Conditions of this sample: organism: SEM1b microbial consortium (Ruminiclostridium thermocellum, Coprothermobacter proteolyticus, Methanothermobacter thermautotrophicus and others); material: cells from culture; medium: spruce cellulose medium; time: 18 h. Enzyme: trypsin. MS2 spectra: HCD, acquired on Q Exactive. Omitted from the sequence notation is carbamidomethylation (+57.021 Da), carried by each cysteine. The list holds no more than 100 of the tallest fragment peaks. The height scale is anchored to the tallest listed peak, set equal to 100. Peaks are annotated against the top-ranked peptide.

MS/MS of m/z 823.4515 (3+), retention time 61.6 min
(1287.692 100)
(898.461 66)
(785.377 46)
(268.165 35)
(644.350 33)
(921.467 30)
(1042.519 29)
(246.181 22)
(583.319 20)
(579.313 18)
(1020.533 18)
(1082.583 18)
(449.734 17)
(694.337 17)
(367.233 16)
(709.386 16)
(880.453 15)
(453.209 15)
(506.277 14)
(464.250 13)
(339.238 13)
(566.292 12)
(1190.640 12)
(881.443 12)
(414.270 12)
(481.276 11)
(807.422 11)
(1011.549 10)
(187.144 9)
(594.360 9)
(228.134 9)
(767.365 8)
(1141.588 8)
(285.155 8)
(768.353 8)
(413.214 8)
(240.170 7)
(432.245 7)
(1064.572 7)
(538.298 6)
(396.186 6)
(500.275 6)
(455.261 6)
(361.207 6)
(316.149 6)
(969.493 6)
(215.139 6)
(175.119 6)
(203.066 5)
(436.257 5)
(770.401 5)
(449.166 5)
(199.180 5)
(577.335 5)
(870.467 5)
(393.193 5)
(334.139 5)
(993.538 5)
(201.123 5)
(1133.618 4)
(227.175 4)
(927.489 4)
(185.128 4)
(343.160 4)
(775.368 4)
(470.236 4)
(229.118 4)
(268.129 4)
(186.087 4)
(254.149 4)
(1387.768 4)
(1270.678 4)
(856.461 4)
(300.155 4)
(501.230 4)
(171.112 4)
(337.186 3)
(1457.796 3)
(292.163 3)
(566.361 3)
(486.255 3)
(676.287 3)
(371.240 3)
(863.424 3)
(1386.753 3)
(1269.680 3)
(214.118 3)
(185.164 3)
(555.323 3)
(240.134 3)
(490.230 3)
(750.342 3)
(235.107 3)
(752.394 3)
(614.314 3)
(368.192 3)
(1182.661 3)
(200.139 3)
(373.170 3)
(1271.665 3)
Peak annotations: y2+ +VK 246.181; y3+ +D 361.207; y4+ +A 432.245; y5+ +F 579.313; y6+ +D 694.337; y7+ +L 807.422; y8+ +N 921.467; y9+ +V 1020.533; y10+ +L 1133.618; y11+ +G 1190.640; y12+ +P 1287.692; y12++ 644.350; y13+ +V 1386.753; y14+ +A 1457.796; b2+ +QG 186.087; b3+ +V 285.155; b4+ +Q 413.214; b5+ +G 470.236; b6+ +I 583.319; b8+ +SD 785.377; b9+ +L 898.461; b10+ +I 1011.549; b11+ +A 1082.583; y12-H2O+ 1269.680; b3-NH3+ 268.129; b4-NH3+ 396.186; b5-NH3+ 453.209; b6-NH3+ 566.292; b8-H2O+ 767.365; b8-NH3+ 768.353; b9-H2O+ 880.453; b9-NH3+ 881.443; b10-H2O+ 993.538; b11-H2O+ 1064.572; a6+ 555.323; a9+ 870.467; int(GI) 171.112; int(IA) 185.128; int(LI-CO) 199.180; int(VQ-CO) 200.139; int(IS) 201.123; int(SD) 203.066; int(VN) 214.118; int(LI) 227.175; int(VQ) 228.134; int(DL) 229.118; int(VPG) 254.149; int(AVP) 268.165; int(ISD) 316.149; int(DFA) 334.139; int(NLD) 343.160; int(VPGL) 367.233; int(GISD) 373.170; int(DFAD) 449.166; int(PGLVN) 481.276; int(NLDF) 490.230; int(PGLVNL) 594.360; y12-H2O+ isotope 1270.678; y13+ isotope 1387.768
Sequence: QGVQGISDLIAVPGLVNLDFADVK - 0.99
Formula: C111H182N28O35; Precursor mass error: +0.2 ppm; Share of listed intensity explained: 73%; Protein match: Cell division protein FtsZ (ftsZ, A3DCK4); Stretches of unproven order: Q1-G2, S7-D8, V23-K24